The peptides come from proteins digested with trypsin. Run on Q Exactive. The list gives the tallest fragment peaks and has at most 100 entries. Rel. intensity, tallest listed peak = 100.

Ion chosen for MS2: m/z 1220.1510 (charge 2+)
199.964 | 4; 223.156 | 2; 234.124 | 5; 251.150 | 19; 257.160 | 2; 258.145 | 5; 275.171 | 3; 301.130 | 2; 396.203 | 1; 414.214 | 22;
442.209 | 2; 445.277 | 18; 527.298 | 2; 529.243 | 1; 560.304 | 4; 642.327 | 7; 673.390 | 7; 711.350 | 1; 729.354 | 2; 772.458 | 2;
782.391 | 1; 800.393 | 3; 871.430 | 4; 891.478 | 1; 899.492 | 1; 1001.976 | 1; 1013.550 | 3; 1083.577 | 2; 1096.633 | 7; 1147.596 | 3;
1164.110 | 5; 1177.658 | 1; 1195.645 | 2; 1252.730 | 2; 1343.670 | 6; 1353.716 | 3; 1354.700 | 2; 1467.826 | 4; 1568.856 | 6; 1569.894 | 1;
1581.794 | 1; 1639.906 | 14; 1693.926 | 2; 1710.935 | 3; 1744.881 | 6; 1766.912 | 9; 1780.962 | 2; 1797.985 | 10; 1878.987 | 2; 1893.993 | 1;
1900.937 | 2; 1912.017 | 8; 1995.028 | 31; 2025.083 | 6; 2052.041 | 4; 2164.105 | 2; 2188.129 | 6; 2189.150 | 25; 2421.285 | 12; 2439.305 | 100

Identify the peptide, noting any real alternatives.
IHYLDSAATSQRPQVVLDGLQK
Probability: 0.99

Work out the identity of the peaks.
275.171,y2
445.277,y4
560.304,y5
673.390,y6
772.458,y7
1096.633,y10
1252.730,y11
1467.826,y13
1568.856,y14
1639.906,y15
1710.935,y16
1797.985,y17
899.492,y17++
1013.550,y19++
2189.150,y20
251.150,b2
414.214,b3
527.298,b4
642.327,b5
729.354,b6
800.393,b7
871.430,b8
1343.670,b12
1766.912,b16
1995.028,b18
2052.041,b19
257.160,y2-H2O
258.145,y2-NH3
1693.926,y16-NH3
1780.962,y17-NH3
396.203,b3-H2O
711.350,b6-H2O
782.391,b7-H2O
223.156,a2
2439.305,p
301.130,internal HY
529.243,internal HYLD

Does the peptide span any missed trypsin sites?
None present.